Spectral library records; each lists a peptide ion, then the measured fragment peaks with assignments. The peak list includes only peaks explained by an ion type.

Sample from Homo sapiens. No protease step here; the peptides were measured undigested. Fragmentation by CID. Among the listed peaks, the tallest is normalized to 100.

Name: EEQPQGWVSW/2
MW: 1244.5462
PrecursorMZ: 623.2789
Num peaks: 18
205.0974 14 y1
226.1185 3 int. QP
241.0819 4 b2-18
258.1084 3 int. EQ
274.1185 3 y2-18
292.1294 34 y2
369.1428 17 b3-18
387.1514 27 b3
391.1978 50 y3
577.2772 9 y4
594.2522 8 b5-18
634.2990 19 y5
669.2853 10 b6
855.3646 100 b7
859.4109 73 y7
936.4213 3 b8-18
954.4329 63 b8
1041.4639 11 b9
Match probability: 99%

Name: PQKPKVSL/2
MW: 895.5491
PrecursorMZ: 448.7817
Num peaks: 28
198.1238 8 a2
201.1232 3 y2-18
219.1337 16 y2
226.1185 58 b2
290.1840 5 b5^2
325.2234 4 int. PKV
330.7129 17 b6-18^2
337.1865 6 b3-17
339.7184 15 b6^2
354.2134 10 b3
374.2288 7 b7-18^2
383.2340 39 b7^2
391.2493 7 y7-18^2
391.7408 13 y7-17^2
400.2558 3 y7^2
453.3176 3 int. KPKV
525.3398 5 y5-18
543.3503 77 y5
579.3603 12 b5
653.4351 11 y6-18
660.4191 11 b6-18
671.4452 100 y6
678.4286 21 b6
748.4364 3 b7-17
765.4634 3 b7
781.4908 2 y7-18
782.4798 8 y7-17
799.5055 6 y7
Match probability: 99%